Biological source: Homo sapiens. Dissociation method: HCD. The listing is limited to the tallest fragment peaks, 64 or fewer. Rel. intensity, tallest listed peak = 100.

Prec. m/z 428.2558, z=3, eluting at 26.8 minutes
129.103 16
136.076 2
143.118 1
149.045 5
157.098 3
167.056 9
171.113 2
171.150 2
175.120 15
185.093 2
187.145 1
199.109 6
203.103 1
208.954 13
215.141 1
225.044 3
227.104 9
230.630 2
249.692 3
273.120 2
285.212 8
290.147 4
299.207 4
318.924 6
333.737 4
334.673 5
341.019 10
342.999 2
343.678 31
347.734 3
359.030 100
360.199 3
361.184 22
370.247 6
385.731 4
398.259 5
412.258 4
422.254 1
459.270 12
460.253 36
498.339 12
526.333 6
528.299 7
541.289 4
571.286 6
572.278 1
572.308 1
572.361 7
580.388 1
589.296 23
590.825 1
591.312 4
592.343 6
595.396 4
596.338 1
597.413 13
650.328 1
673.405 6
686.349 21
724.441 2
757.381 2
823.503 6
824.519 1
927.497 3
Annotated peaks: 460.253 is y4; 343.678 is y6++; 589.296 is y5; 361.184 is y3; 686.349 is y6; 175.120 is y1; 597.413 is b6; 227.104 is internal-PE; 528.299 is y10++; 571.286 is y5-H2O; 823.503 is b8; 592.343 is y11++; 199.109 is internal-PE-CO; 370.247 is internal-KGLA; 334.673 is y6-H2O++; 299.207 is b6++; 412.258 is b8++; 290.147 is y2; 927.497 is y9; 347.734 is b7++; 230.630 is y4++; 171.113 is internal-GL; 273.120 is y2-NH3; 757.381 is y7; 143.118 is internal-GL-CO; 422.254 is p-H2O+++; 572.278 is y5-NH3; 580.388 is b6-NH3
Proposed peptide: VKKGLAPEVADR
Est. probability: 0.99
Modified residues: none | Monoisotopic mass: 1281.7405 Da | Precursor mass error: +4.0 ppm | Share of listed intensity explained: 48% | Cleavages seen: 10 of 11 | Organism: Homo sapiens | Stretches of unproven order: G4-L5